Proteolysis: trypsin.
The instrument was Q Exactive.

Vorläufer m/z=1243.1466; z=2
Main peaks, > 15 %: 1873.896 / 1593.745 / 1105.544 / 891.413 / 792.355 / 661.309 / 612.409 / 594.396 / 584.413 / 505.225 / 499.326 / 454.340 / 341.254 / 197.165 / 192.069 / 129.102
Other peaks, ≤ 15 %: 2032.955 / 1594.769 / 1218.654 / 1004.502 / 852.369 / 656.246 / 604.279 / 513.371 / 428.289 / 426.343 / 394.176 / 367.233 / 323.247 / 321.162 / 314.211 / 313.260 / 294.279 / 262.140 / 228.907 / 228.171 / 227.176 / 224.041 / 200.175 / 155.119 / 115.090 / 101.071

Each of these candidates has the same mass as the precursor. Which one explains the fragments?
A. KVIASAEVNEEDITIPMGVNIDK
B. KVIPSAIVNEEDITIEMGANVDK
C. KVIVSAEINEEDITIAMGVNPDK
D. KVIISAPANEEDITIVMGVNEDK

Final answer: D, KVIISAPANEEDITIVMGVNEDK.

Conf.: confident, 99%
Identified fragments: 1873.896 [y17] | 612.409 [b6] | 792.355 [y7] | 661.309 [y6] | 129.102 [y1-18] | 891.413 [y8] | 505.225 [y4] | 341.254 [b3] | 594.396 [b6-18] | 454.340 [b4] | 1105.544 [y10] | 584.413 [a6] | 426.343 [a4] | 313.260 [a3] | 262.140 [y2] | 227.176 [II internal] | 323.247 [b3-18] | 1004.502 [y9] | 228.171 [b2] | 200.175 [a2] | 1218.654 [y11]